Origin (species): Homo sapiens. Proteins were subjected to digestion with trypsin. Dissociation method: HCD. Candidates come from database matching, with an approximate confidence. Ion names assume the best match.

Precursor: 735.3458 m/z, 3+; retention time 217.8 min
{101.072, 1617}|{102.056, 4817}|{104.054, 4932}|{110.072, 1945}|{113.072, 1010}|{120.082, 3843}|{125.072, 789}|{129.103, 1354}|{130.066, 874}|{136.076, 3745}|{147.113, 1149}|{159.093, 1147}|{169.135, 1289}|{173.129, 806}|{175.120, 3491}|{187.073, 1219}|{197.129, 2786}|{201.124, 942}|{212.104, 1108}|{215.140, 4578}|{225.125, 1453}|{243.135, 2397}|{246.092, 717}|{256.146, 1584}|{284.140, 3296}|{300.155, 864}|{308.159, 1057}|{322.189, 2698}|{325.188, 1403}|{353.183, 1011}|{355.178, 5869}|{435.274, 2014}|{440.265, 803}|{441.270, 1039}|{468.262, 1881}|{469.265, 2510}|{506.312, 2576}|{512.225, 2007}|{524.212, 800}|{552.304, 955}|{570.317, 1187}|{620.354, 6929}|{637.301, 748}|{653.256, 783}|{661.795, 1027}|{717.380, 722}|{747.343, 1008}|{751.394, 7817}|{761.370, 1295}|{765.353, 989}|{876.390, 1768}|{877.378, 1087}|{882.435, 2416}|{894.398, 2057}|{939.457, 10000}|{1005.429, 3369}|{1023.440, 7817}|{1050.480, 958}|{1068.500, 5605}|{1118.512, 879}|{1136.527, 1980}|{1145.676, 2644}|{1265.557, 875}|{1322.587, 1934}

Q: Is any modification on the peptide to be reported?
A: No, none.

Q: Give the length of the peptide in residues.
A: Peptide length = 18 residues.

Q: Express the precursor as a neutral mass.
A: The expression (m/z − 1.00728) × 3 evaluates to 2203.016 Da.

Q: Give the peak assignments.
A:
- immonium Q, 101.072
- a1, 102.056
- immonium M, 104.054
- immonium H, 110.072
- immonium F, 120.082
- y1, 175.120
- int EG, 187.073
- a2, 215.140
- b2-H2O, 225.125
- b2, 243.135
- int MN, 246.092
- int IEG, 300.155
- y2, 322.189
- b3-H2O, 353.183
- y3, 435.274
- y4, 506.312
- b8^2+, 512.225
- int EHQE, 524.212
- y5, 620.354
- b5, 637.301
- b11^2+, 661.795
- b6-H2O, 747.343
- y6, 751.394
- b6, 765.353
- b7-H2O, 876.390
- b7-NH3, 877.378
- y7, 882.435
- b7, 894.398
- y8, 939.457
- b8-H2O, 1005.429
- b8, 1023.440
- y9-H2O, 1050.480
- y9, 1068.500
- b9-H2O, 1118.512
- b9, 1136.527
- b11, 1322.587

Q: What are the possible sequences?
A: ELQEHQEEIEGMMNALFR 99%

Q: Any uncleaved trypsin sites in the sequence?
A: No missed cleavages.